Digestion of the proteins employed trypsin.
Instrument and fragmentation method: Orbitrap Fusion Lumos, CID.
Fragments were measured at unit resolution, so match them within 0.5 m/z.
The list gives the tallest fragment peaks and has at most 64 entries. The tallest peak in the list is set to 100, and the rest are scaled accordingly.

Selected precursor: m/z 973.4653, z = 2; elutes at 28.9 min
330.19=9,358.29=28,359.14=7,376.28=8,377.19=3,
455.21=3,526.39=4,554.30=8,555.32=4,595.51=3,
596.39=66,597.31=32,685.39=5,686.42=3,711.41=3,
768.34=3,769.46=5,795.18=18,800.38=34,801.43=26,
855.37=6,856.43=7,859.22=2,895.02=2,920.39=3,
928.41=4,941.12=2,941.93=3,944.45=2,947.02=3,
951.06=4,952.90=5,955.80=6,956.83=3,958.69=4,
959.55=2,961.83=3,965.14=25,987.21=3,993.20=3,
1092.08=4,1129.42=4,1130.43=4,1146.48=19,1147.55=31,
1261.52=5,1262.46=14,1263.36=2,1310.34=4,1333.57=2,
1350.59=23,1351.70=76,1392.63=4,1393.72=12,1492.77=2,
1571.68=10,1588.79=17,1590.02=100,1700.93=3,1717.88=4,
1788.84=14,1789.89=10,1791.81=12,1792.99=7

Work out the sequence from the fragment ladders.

Taking the precursor at m/z 973.4653 with its charge of 2+, we get a neutral mass of 1944.916 Da.

y ladder as read from the C-terminus, with water plus a proton (19.018) as the base:
y1 376.28: +357.26 = K(+229.16)
y3 596.39: +220.11 = possibly G + Y
y4 711.41: +115.02 = D
y5 768.34: +56.93 = G
y6 855.37: +87.03 = S
y8 1146.48: +291.11 = possibly C(+57.02) + M, or Q + Y
y9 1261.52: +115.04 = D
y10 1392.63: +131.11 = M
y12 1588.79: +196.16 = possibly P + V
Intact peptide (MH+) less the final y ion: 357.13 = Q with the terminal +229.16

b-ion series, N-terminus onward, starting at 1.007 (a proton):
b1 358.29: +357.28 = Q with the terminal +229.16
b2 455.21: +96.92 = P
b3 554.30: +99.09 = V
b4 685.39: +131.09 = M
b5 800.38: +114.99 = D
b? 1350.59: +550.21 = residues left unassigned
Final b -> MH+ less water: 577.32 = residues left unassigned

Sequence with mass gaps: (tmt)-QPVMD(291.11 Da)SGD(220.11 Da)K(tmt).

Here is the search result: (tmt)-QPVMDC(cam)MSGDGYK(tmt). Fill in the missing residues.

291.11: C(cam)M, 291.071 by calculation
220.11: GY, 220.085 by calculation
The peptide's calculated mass is 1944.915 Da.

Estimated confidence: very high
Identified fragments: 330.19 -> a1+ | 358.29 -> b1+ | 359.14 -> b1+ isotope | 376.28 -> y1+ | 455.21 -> b2+ | 526.39 -> a3+ | 554.30 -> b3+ | 555.32 -> b3+ isotope | 596.39 -> y3+ | 597.31 -> y3+ isotope | 685.39 -> b4+ | 711.41 -> y4+ | 768.34 -> y5+ | 795.18 -> y12++ | 800.38 -> b5+ | 855.37 -> y6+ | 1129.42 -> y8-NH3+ | 1146.48 -> y8+ | 1261.52 -> y9+ | 1333.57 -> b10-NH3+ | 1350.59 -> b10+ | 1392.63 -> y10+ | 1571.68 -> y12-NH3+ | 1588.79 -> y12+